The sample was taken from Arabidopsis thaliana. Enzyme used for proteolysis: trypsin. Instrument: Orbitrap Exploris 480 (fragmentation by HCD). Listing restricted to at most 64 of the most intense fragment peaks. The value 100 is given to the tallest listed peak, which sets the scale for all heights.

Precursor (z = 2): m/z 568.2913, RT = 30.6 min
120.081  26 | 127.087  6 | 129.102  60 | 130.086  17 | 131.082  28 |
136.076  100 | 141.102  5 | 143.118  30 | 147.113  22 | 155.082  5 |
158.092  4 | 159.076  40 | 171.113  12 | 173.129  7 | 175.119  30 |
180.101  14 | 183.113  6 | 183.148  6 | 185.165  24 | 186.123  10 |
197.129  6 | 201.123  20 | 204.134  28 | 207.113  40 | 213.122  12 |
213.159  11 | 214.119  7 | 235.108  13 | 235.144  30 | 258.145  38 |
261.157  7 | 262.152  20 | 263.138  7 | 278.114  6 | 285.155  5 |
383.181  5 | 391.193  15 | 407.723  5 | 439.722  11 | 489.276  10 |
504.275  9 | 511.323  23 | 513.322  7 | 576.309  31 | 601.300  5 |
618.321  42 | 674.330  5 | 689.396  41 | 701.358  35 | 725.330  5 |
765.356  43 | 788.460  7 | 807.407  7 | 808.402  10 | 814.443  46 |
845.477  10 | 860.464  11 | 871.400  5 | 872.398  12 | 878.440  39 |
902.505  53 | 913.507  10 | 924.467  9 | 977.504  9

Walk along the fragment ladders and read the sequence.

Given a precursor m/z of 568.2913 and a charge of 2+, the neutral mass equals 1134.568 Da.

y series from the C-terminal end, starting value H2O + H+ (19.018):
y1 175.119: +156.101 = R
y2 262.152: +87.033 = S
y3 391.193: +129.041 = E
y4 504.275: +113.082 = L/I
y5 618.321: +114.046 = N
y6 765.356: +147.035 = M(+15.99)
y7 878.440: +113.084 = L/I
y8 977.504: +99.064 = V
Intact peptide (MH+) less the final y ion: 158.07 = a gap that could be A + S, or G + T

b series from the N-terminal end, starting value H+ (1.007):
b2 159.076: +158.069 = a gap that could be A + S, or G + T
b3 258.145: +99.069 = V

Result: [gap 158.069]VLM[Oxidation]NLESR, incomplete where a mass is shown. L stands for leucine or isoleucine, which have the same mass.

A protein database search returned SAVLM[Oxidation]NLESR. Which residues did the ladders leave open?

158.069: SA, 158.069 by calculation
Calculated mass 1134.570 Da; observed 1134.568 Da.

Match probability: 99%
Peak annotations:
| m/z | ion |
|---|---|
| 131.082 | a2 |
| 158.092 | y1-NH3 |
| 159.076 | b2 |
| 175.119 | y1 |
| 258.145 | b3 |
| 262.152 | y2 |
| 383.181 | y6++ |
| 391.193 | y3 |
| 407.723 | y7-CH4SO++ |
| 439.722 | y7++ |
| 504.275 | y4 |
| 601.300 | y5-NH3 |
| 618.321 | y5 |
| 701.358 | y6-CH4SO |
| 765.356 | y6 |
| 814.443 | y7-CH4SO |
| 878.440 | y7 |
| 913.507 | y8-CH4SO |
| 977.504 | y8 |
Probable second peptide in the scan: AYGGVLSGSAVR, 2+, precursor 568.81. Ions: b2 235.108, y5 489.276, y6 576.309, y7 689.396, y8 788.460, y10 902.505